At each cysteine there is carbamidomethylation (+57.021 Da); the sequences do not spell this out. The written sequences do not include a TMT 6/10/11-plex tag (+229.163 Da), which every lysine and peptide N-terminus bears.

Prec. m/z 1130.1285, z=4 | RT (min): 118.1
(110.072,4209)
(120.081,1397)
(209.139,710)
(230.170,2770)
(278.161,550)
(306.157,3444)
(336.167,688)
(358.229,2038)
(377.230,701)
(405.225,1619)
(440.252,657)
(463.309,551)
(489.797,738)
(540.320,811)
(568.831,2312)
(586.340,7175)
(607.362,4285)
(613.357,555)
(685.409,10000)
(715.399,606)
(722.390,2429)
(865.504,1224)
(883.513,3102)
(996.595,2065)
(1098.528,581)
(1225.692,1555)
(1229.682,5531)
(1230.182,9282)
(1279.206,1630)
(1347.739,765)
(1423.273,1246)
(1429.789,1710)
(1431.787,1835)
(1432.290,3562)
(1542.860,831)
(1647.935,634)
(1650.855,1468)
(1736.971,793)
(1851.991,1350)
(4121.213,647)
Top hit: QIDVPTLTGAFGILPAHVPTLQVLRPGVVTVFNDDGSSK
How sure: probable, 90%
PTMs: only the fixed ones
Theoretical neutral mass: 4516.5099 Da
Precursor mass error: -5.5 ppm
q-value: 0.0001
From protein: ATP synthase F(1) complex subunit delta, mitochondrial (atp5f1d, Q6P1J5)
Taxon: Danio rerio
Neutral mass: 4516.485 Da
Stretches of unproven order: I2-D3, P5-T6, T8-A10, F11-G12, P15-A16, P19-R25, P26-V31, F32-D34, G36-S37, S38-K39
Assignments:
(110.072,4209) H immonium
(120.081,1397) F immonium
(209.139,710) ?
(230.170,2770) intact tag
(278.161,550) ?
(306.157,3444) internal-PAH
(336.167,688) ?
(358.229,2038) b1+
(377.230,701) ?
(405.225,1619) internal-PAHV
(440.252,657) internal-PTLQ
(463.309,551) y2+
(489.797,738) ?
(540.320,811) ?
(568.831,2312) ?
(586.340,7175) b3+
(607.362,4285) y4+
(613.357,555) ?
(685.409,10000) b4+
(715.399,606) ?
(722.390,2429) y5+
(865.504,1224) b6-H2O+
(883.513,3102) b6+
(996.595,2065) b7+
(1098.528,581) y8+
(1225.692,1555) b10+
(1229.682,5531) y21++
(1230.182,9282) y21++ M+1
(1279.206,1630) y22++
(1347.739,765) y23++
(1423.273,1246) y25-NH3++
(1429.789,1710) b12+
(1431.787,1835) y25++
(1432.290,3562) y25++ M+1
(1542.860,831) b13+
(1647.935,634) ?
(1650.855,1468) y14+
(1736.971,793) ?
(1851.991,1350) ?
(4121.213,647) ?

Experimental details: In terms of species, the sample is from Danio rerio. The sample: material: liver; time: 21 days exposure. Enzyme: trypsin. Data acquired on Q Exactive.